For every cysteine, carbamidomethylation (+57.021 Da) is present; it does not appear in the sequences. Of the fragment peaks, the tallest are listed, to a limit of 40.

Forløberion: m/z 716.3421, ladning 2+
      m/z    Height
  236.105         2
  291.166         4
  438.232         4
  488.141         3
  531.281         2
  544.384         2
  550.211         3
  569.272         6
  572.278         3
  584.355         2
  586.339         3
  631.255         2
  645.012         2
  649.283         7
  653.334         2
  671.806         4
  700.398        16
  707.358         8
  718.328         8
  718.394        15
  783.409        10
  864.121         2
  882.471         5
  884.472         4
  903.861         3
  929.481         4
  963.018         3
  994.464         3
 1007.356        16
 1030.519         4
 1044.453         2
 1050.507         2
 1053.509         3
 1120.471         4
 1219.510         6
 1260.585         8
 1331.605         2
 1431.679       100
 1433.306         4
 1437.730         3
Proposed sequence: ATDDFVK(+86.04)MFSGK
Reliability: 0.40
Next best: none close
Measured neutral mass: 1430.670 Da
Interpreted peaks: 291.166 -> y3 | 438.232 -> y4 | 550.211 -> b5 | 569.272 -> y5 | 649.283 -> b6 | 783.409 -> y6 | 882.471 -> y7 | 994.464 -> b8 | 1431.679 -> p

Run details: Taxonomy: Mus musculus. Sample conditions: material: kidney. The proteins were cleaved with trypsin. The instrument used was timsTOF Pro. These are deconvoluted peaks, so an ion of higher charge, the precursor included, can appear at its 1+ m/z.